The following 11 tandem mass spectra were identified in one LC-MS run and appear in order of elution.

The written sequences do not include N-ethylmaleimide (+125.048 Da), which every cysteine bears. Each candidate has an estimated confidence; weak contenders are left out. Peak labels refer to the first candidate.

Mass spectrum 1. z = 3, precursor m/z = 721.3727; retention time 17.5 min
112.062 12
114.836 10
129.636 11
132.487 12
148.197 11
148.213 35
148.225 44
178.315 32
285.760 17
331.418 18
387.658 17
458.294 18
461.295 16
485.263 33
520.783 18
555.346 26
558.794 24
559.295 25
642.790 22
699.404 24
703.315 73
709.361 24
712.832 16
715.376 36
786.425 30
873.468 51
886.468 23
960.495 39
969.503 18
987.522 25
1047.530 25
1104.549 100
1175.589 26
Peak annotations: {"458.294": "y4", "485.263": "b10-H2O²⁺", "520.783": "b11-H2O²⁺", "555.346": "y5", "699.404": "y7", "715.376": "parent-H2O³⁺", "786.425": "y8", "873.468": "y9", "886.468": "b9", "960.495": "y10", "969.503": "b10-H2O", "987.522": "b10", "1047.530": "y11", "1104.549": "y12", "1175.589": "y13"}
Suggested sequence: RKPTSASTGTAGSSSSSGPPITK (probable)
Share of listed intensity explained: 54% | Bond coverage: 10 of 22

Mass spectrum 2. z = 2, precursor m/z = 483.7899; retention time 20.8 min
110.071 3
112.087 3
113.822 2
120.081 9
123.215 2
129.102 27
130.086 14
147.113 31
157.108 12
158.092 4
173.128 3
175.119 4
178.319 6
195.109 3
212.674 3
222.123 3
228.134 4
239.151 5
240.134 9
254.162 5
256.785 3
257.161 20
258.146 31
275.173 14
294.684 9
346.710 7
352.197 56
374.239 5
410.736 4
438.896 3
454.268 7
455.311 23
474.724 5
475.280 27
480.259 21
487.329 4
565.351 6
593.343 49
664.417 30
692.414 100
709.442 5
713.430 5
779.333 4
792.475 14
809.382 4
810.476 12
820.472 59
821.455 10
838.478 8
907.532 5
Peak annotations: {"112.087": "Imm-R-NH3", "129.102": "y1-H2O", "130.086": "y1-NH3", "147.113": "y1", "228.134": "int(VQ)", "254.162": "b2", "257.161": "y2-H2O", "258.146": "y2-NH3", "275.173": "y2", "346.710": "b6²⁺", "374.239": "y3", "410.736": "b7²⁺", "475.280": "parent-NH3²⁺", "480.259": "b4", "487.329": "y4", "565.351": "a5", "593.343": "b5", "664.417": "a6", "692.414": "b6", "713.430": "y6", "792.475": "a7", "810.476": "y7", "820.472": "b7"}
Suggested sequence: RPPELVQK (confident)
Share of listed intensity explained: 70% | Bond coverage: 6 of 7

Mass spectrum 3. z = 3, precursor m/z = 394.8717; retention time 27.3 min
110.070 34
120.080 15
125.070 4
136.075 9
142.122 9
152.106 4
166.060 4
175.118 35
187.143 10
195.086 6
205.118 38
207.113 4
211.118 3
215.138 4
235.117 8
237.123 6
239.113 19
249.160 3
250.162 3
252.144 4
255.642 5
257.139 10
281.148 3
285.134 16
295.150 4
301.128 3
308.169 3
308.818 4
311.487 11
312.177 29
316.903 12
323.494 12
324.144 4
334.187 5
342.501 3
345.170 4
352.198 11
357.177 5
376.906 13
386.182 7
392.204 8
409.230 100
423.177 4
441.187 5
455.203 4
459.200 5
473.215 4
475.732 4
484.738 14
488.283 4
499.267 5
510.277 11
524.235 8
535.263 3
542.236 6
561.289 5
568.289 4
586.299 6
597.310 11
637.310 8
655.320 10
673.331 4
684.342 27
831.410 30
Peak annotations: {"110.070": "Imm-H", "120.080": "Imm-F", "175.118": "y1", "187.143": "a2", "205.118": "y3²⁺", "211.118": "int(TH-CO)", "215.138": "b2", "235.117": "int(PH)", "239.113": "int(TH)", "255.642": "y4²⁺", "257.139": "int(HF-CO)", "285.134": "int(HF)", "295.150": "y2-NH3", "312.177": "y2", "323.494": "y8³⁺", "334.187": "b3-H2O", "352.198": "b3", "357.177": "y9³⁺", "386.182": "int(THF)", "392.204": "y3-NH3", "409.230": "y3", "459.200": "int(HFSS)", "473.215": "int(THFS)", "475.732": "y8-H2O²⁺", "484.738": "y8²⁺", "499.267": "b4", "510.277": "y4", "535.263": "y9²⁺", "568.289": "b5-H2O", "586.299": "b5", "597.310": "y5", "655.320": "b6-H2O", "673.331": "b6", "684.342": "y6", "831.410": "y7"}
Suggested sequence: LTHFSSTPHR (confident)
Share of listed intensity explained: 76% | Bond coverage: 9 of 9

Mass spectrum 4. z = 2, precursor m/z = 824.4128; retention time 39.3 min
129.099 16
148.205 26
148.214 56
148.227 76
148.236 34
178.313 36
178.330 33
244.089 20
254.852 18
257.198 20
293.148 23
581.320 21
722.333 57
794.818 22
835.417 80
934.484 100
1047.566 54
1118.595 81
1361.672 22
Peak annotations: {"722.333": "y8", "835.417": "y9", "934.484": "y10", "1047.566": "y11", "1118.595": "y12", "1361.672": "y14"}
Suggested sequence: TGQDQAIVLSGETGSGK (probable)
Share of listed intensity explained: 50% | Bond coverage: 6 of 16

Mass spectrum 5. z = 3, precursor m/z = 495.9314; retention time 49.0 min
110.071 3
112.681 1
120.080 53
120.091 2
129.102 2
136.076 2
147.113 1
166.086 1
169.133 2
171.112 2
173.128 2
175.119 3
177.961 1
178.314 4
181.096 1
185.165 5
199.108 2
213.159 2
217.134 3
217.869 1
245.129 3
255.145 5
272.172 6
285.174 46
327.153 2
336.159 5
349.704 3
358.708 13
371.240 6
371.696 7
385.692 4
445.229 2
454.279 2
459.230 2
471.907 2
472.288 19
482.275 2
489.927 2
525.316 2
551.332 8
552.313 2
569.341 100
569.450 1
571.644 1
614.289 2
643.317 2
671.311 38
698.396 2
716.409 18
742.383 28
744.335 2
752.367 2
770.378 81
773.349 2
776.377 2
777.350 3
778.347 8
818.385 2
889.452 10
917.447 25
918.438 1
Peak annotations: {"120.080": "Imm-F", "171.112": "int(TP-CO)", "175.119": "y1", "181.096": "int(TP-H2O)", "199.108": "int(TP)", "217.134": "int(FP-CO)", "245.129": "int(FP)", "255.145": "y2-NH3", "272.172": "y2", "285.174": "y5²⁺", "327.153": "b7-H2O²⁺", "336.159": "b7²⁺", "349.704": "y6-H2O²⁺", "358.708": "y6²⁺", "371.240": "y3", "385.692": "b8²⁺", "454.279": "y4-H2O", "459.230": "b9²⁺", "472.288": "y4", "489.927": "parent-H2O³⁺", "551.332": "y5-H2O", "552.313": "y5-NH3", "569.341": "y5", "614.289": "b6", "643.317": "a7", "671.311": "b7", "698.396": "y6-H2O", "716.409": "y6", "742.383": "a8", "752.367": "b8-H2O", "770.378": "b8", "889.452": "a9", "917.447": "b9"}
Suggested sequence: DRTPSGGVFPTVPR (confident)
Share of listed intensity explained: 88% | Bond coverage: 8 of 13

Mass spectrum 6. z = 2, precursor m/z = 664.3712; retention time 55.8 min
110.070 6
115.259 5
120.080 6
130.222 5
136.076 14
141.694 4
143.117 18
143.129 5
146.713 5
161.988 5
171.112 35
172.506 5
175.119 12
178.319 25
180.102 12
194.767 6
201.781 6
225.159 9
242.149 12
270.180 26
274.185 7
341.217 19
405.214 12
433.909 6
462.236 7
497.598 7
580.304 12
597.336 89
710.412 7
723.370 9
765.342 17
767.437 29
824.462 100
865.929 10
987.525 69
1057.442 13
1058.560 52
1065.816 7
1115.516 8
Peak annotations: {"136.076": "Imm-Y", "143.117": "a2", "171.112": "b2", "175.119": "y1", "242.149": "int(AVA)", "270.180": "b3", "274.185": "y2", "341.217": "b4", "405.214": "int(AVAY)", "580.304": "y5-NH3", "597.336": "y5", "710.412": "y6", "767.437": "y7", "824.462": "y8", "987.525": "y9", "1058.560": "y10"}
Suggested sequence: VAVAYGGLPPEVR (confident)
Share of listed intensity explained: 73% | Bond coverage: 9 of 12

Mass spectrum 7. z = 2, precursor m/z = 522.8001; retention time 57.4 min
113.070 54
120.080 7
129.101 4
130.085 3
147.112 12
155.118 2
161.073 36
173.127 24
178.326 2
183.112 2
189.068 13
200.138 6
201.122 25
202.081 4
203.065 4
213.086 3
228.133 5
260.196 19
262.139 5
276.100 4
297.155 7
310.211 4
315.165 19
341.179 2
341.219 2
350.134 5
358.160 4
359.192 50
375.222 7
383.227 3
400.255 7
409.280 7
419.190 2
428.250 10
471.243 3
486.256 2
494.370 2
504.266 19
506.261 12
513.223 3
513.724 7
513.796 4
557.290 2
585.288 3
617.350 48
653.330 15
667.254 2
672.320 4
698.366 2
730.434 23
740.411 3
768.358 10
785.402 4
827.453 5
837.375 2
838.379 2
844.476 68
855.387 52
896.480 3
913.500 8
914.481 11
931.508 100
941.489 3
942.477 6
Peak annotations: {"129.101": "y1-H2O", "130.085": "y1-NH3", "147.112": "y1", "173.127": "a2", "183.112": "b2-H2O", "200.138": "int(NL-CO)", "201.122": "b2", "202.081": "int(SN)", "228.133": "int(NL)", "260.196": "y2", "297.155": "b3-H2O", "315.165": "b3", "341.219": "int(NLI)", "358.160": "int(IED)", "375.222": "y3", "400.255": "a4", "428.250": "b4", "471.243": "int(LIED)", "486.256": "y4-H2O", "504.266": "y4", "513.796": "parent-H2O²⁺", "617.350": "y5", "730.434": "y6", "785.402": "b7", "827.453": "y7-NH3", "844.476": "y7", "913.500": "y8-H2O", "914.481": "y8-NH3", "931.508": "y8"}
Suggested sequence: ISNLIEDIK (confident)
Share of listed intensity explained: 58% | Bond coverage: 8 of 8
Likely interfering peptide: GMSDFFPDK/2 at m/z 522.23, with b2 189.068, y2 262.139, b3 276.100, y3 359.192, y4 506.261, y5 653.330, y6 768.358, y7 855.387

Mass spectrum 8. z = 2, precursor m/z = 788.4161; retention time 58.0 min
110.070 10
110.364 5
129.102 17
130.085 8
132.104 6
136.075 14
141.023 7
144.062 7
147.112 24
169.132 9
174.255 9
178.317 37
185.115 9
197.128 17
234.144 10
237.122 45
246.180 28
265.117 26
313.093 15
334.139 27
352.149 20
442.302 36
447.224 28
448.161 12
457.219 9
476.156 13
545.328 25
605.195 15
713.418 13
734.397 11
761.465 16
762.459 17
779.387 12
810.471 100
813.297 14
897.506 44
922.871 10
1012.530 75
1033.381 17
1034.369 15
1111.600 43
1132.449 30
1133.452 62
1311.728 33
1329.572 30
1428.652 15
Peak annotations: {"129.102": "y1-H2O", "130.085": "y1-NH3", "136.075": "Imm-Y", "147.112": "y1", "234.144": "y2", "237.122": "a2", "265.117": "b2", "334.139": "b3-H2O", "352.149": "b3", "447.224": "b4-H2O", "545.328": "y5", "713.418": "y7", "810.471": "y8", "897.506": "y9", "1012.530": "y10", "1111.600": "y11", "1311.728": "y13"}
Suggested sequence: TYSLVDSPPAPTLSK (confident)
Share of listed intensity explained: 53% | Bond coverage: 10 of 14

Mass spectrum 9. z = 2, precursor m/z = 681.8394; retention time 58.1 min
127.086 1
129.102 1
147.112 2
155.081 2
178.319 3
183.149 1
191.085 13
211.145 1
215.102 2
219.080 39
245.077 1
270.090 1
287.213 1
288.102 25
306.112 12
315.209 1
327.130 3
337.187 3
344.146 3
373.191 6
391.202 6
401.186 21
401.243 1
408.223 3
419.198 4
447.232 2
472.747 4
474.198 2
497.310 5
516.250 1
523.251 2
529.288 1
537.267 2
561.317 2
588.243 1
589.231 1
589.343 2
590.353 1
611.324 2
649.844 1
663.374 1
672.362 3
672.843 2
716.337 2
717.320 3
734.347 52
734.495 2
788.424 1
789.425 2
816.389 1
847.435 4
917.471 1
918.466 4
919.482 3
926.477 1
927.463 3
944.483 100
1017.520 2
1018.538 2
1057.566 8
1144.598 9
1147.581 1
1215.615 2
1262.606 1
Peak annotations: {"129.102": "y1-H2O", "147.112": "y1", "155.081": "b2-CH4SO", "183.149": "int(IP-CO)", "191.085": "a2", "211.145": "int(IP)", "219.080": "b2", "288.102": "b3-H2O", "306.112": "b3", "327.130": "int(PND)", "391.202": "y3-NH3", "401.186": "b4-H2O", "408.223": "y3", "419.198": "b4", "472.747": "y8²⁺", "474.198": "int(PNDF)", "516.250": "b5", "523.251": "y4", "529.288": "y9²⁺", "537.267": "int(PIPND)", "588.243": "int(PNDFN)", "611.324": "b6-H2O", "649.844": "parent-CH4SO²⁺", "672.843": "parent-H2O²⁺", "716.337": "y6-H2O", "717.320": "y6-NH3", "734.347": "y6", "847.435": "y7", "926.477": "y8-H2O", "927.463": "y8-NH3", "944.483": "y8", "1057.566": "y9", "1144.598": "y10"}
Suggested sequence: M(+15.99)ASIPIPNDFNK (confident)
Share of listed intensity explained: 84% | Bond coverage: 8 of 11
Likely interfering peptide: VDEVEEVLTGNR/2 at m/z 680.34, with b2 215.102, b3 344.146, y4 447.232, y7 788.424, y8 917.471

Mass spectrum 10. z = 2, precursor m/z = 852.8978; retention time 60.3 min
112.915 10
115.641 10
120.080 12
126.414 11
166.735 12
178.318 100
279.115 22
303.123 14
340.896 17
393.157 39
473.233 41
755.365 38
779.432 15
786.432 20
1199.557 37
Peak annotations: {"120.080": "Imm-F", "279.115": "b2", "393.157": "b3", "473.233": "y5", "755.365": "y8", "1199.557": "y12"}
Suggested sequence: MFNITVEDPANPGGDK (probable)
Share of listed intensity explained: 48% | Bond coverage: 5 of 15

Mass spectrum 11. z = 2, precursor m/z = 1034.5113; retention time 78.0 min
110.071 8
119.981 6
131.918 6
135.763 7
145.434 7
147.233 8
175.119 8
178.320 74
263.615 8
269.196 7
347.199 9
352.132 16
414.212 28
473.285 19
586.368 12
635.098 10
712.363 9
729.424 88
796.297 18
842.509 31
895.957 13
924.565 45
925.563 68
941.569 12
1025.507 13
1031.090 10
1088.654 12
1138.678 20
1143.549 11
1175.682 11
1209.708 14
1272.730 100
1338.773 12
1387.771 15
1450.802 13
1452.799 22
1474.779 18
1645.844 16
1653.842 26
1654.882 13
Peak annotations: {"175.119": "y1", "347.199": "y3", "352.132": "b3", "729.424": "y7", "796.297": "b8", "842.509": "y8", "924.565": "y9-NH3", "941.569": "y9", "1025.507": "parent-H2O²⁺", "1088.654": "y10", "1175.682": "y11", "1272.730": "y12", "1387.771": "y13", "1474.779": "y14", "1645.844": "y16"}
Suggested sequence: M(+15.99)GFAGNSDPSFVIPTAIATR (confident)
Share of listed intensity explained: 49% | Bond coverage: 12 of 19

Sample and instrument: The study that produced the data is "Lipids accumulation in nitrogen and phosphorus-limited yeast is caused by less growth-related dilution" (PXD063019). The study's record names Yarrowia lipolytica and Rhodotorula toruloides. Experimental condition: strain: IFO0880; material: cells; method: label-free data-dependent acquisition, Orbitrap Fusion Lumos. Protein digestion was performed with trypsin. The experiment used HCD for fragmentation.